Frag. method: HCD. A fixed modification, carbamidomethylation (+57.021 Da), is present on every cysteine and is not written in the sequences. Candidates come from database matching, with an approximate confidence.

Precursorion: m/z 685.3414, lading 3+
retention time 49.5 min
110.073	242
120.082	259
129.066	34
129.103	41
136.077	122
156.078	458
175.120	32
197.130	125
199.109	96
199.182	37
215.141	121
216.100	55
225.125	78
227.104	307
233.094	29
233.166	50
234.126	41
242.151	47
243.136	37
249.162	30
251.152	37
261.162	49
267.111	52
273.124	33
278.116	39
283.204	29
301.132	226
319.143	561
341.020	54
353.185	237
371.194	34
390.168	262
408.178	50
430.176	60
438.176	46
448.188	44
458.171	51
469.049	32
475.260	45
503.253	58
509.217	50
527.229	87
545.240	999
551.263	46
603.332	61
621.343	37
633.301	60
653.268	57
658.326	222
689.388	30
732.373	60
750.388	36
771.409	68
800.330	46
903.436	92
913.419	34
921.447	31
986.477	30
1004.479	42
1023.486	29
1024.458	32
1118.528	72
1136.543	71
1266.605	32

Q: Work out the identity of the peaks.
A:
* 156.078 = y1 +H
* 319.143 = y2 +Y
* 448.188 = y3 +E
* 545.240 = y4 +P
* 273.124 = y4²⁺
* 658.326 = y5 +I
* 771.409 = y6 +L
* 243.136 = b2 +EL
* 371.194 = b3 +Q
* 621.343 = b5 +IH
* 750.388 = b6 +E
* 921.447 = b8 +GN
* 1136.543 = b10 +TN
* 301.132 = y2-H2O
* 430.176 = y3-H2O
* 527.229 = y4-H2O
* 225.125 = b2-H2O
* 353.185 = b3-H2O
* 603.332 = b5-H2O
* 732.373 = b6-H2O
* 903.436 = b8-H2O
* 1004.479 = b9-H2O
* 1118.528 = b10-H2O
* 633.301 = b11-H2O²⁺
* 215.141 = a2
* 199.109 = int(PE-CO)
* 216.100 = int(NT)
* 227.104 = int(PE)
* 233.166 = int(FL-CO)
* 242.151 = int(LQ)
* 251.152 = int(IH)
* 261.162 = int(FL)
* 267.111 = int(HE)
* 390.168 = int(PEY)
* 438.176 = int(HEGN)
* 503.253 = int(IPEY)
* 110.073 = immonium H
* 120.082 = immonium F
* 136.077 = immonium Y

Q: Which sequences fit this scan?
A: ELQIHEGNTNFLIPEYH
ID confidence: 99%